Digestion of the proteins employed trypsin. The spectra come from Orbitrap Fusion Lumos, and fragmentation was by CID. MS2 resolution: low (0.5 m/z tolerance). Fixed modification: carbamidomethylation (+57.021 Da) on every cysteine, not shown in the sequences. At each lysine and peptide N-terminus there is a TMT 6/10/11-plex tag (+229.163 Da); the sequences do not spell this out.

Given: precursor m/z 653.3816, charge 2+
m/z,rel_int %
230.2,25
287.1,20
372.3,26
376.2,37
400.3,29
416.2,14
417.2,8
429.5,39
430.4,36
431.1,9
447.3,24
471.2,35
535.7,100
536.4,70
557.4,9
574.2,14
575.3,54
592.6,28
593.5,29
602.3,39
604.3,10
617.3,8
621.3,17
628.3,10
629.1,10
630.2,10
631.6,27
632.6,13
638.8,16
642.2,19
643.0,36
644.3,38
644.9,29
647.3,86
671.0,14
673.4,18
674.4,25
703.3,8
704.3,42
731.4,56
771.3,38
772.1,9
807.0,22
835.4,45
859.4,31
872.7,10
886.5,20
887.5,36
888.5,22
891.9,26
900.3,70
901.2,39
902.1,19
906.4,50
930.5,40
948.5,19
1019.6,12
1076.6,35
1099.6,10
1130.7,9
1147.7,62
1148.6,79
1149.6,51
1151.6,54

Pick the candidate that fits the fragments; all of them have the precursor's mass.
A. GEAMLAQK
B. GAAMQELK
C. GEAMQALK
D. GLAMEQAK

Answer: D
Count the b and y ions that match: 7 for A, 6 for B, 5 for C and 14 for D.

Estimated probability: 99%
Ion assignments: 287.1 [b1], 372.3 [a2], 376.2 [y1], 400.3 [b2], 447.3 [y2], 471.2 [b3], 575.3 [y3], 602.3 [b4], 644.3 [p-H2O++], 704.3 [y4], 731.4 [b5], 835.4 [y5], 859.4 [b6], 906.4 [y6], 930.5 [b7], 1019.6 [y7]